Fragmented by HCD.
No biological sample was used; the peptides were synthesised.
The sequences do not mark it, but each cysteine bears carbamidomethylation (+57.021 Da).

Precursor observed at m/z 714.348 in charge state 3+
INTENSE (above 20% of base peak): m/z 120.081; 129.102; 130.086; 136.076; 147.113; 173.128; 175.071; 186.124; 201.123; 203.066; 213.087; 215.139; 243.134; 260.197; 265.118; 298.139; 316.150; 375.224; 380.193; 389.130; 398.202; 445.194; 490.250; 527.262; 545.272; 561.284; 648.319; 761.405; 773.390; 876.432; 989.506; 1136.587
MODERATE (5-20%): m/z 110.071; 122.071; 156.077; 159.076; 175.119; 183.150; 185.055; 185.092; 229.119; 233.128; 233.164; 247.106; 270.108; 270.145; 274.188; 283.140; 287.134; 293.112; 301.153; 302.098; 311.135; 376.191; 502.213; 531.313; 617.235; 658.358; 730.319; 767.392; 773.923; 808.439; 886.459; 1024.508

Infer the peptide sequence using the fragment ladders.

The precursor at m/z 714.348, charge 3+, has a neutral mass of 2140.022 Da.

y series read C-terminus first; origin at water plus a proton (19.018):
y1 147.113: +128.095 = K
y2 260.197: +113.084 = L/I
y3 375.224: +115.027 = D
y4 490.250: +115.026 = D
y5 561.284: +71.034 = A
y6 648.319: +87.035 = S
y7 761.405: +113.086 = L/I
y8 876.432: +115.027 = D
y9 989.506: +113.074 = L/I
y10 1136.587: +147.081 = F
MH+ minus the last y ion: 1004.44 = a stretch of undetermined residues

b-ion ladder, read starting at the N-terminus, from a single proton (1.007):
b2 203.066: +202.059 = tentatively A + M, or D + S, order unknown
b3 316.150: +113.084 = L/I
b4 445.194: +129.044 = E

Between the cleavages of b 445.194 and y 1136.587, by the precursor mass: 560.26 = a stretch of undetermined residues

What the steps support is [202.059]LE[560.26]FLDLSADDLK; they leave the rest open. L stands for leucine or isoleucine, which have the same mass.

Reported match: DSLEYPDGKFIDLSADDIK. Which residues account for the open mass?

Gap 202.059 -> DS (202.059)
Gap 560.26 -> YPDGK (560.259)
Total: 2140.021 Da calculated, 2140.022 Da from the precursor.

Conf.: 99%
Peak annotations:
y1-H2O+	129.102
b3-H2O+	298.139
y2+	260.197
imm(Y)	136.076
imm(F)	120.081
y1+	147.113
int. PDGK	398.202
y8+	876.432
y6+	648.319
int. LE	243.134
b2+	203.066
int. SL	201.123
a2+	175.071
y7+	761.405
y5+	561.284
y1-NH3+	130.086
y10+	1136.587
b3+	316.150
int. PD	213.087
y9+	989.506
int. EY-CO	265.118
int. GK	186.124
int. SADD	389.130
int. SL-CO	173.128
b4+	445.194
int. PDGKF	545.272
y4+	490.250
y3+	375.224
int. LE-CO	215.139
int. PDG	270.108
int. PDGKFI	658.358
y14++	767.392
int. PD-CO	185.092
b2-H2O+	185.055
int. DGK	301.153
int. EY	293.112
int. ID	229.119
int. ADD	302.098
int. SA	159.076